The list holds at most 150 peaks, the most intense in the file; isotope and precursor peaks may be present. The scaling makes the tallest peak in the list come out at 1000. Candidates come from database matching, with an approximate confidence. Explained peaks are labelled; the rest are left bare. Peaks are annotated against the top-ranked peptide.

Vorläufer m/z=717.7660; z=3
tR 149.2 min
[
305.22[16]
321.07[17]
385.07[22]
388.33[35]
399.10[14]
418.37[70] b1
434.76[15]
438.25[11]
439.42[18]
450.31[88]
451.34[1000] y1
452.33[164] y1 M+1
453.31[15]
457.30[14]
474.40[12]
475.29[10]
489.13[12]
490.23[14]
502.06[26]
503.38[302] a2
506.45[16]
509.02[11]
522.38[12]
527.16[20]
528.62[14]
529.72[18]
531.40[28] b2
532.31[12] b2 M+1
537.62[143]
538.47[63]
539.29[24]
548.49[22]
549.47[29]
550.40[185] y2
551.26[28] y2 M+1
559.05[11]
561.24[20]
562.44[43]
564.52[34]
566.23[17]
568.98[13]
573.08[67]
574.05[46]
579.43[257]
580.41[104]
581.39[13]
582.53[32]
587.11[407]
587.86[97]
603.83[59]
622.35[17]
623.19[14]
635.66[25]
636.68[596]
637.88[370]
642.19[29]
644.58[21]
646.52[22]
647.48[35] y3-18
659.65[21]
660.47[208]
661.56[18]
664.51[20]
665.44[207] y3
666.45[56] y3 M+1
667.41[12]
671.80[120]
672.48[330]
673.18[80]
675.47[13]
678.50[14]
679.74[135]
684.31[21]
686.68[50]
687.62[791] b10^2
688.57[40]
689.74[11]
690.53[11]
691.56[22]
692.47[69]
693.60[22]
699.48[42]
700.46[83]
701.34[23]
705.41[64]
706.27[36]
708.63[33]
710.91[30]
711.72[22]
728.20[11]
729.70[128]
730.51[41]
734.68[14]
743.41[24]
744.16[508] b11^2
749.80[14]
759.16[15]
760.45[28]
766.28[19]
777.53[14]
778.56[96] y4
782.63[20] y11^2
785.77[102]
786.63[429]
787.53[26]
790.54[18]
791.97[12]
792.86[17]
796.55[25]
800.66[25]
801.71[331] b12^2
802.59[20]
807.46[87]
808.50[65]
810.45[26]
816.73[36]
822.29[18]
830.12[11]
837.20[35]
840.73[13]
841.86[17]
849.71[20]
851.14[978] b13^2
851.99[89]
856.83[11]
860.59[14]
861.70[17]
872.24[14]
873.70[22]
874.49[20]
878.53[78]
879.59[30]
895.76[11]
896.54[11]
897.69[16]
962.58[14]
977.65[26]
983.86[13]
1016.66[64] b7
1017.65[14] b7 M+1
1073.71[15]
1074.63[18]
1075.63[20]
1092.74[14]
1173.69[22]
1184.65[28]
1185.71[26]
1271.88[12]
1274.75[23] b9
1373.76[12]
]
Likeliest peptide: [TMTpro]-ILGLDSLEEVLDVK[TMTpro]
How sure: 0.99
Competing matches: none
Calculated mass: 2150.2695 Da; Precursor mass error: +3.1 ppm; Matched intensity: 43%; Backbone bonds with an ion: 9 of 13; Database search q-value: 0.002; Protein match: DEP domain-containing protein 1B (DEPDC1B, Q8WUY9); Species: Homo sapiens; Precursor neutral mass: 2150.276 Da

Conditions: The sample was prepared from Homo sapiens. Recorded for this sample: strain: HEK293A; material: cells; extract: streptavidin pulldown of biotinylated proteins; multiplexed conditions: Galphaq(Q209L)-TurboID, Galphaq(wild type)-TurboID, TurboID-CaaX control. The digesting enzyme was trypsin. Instrument and fragmentation method: Orbitrap Fusion, CID. Fragments were measured at unit resolution, so match them within 0.5 m/z.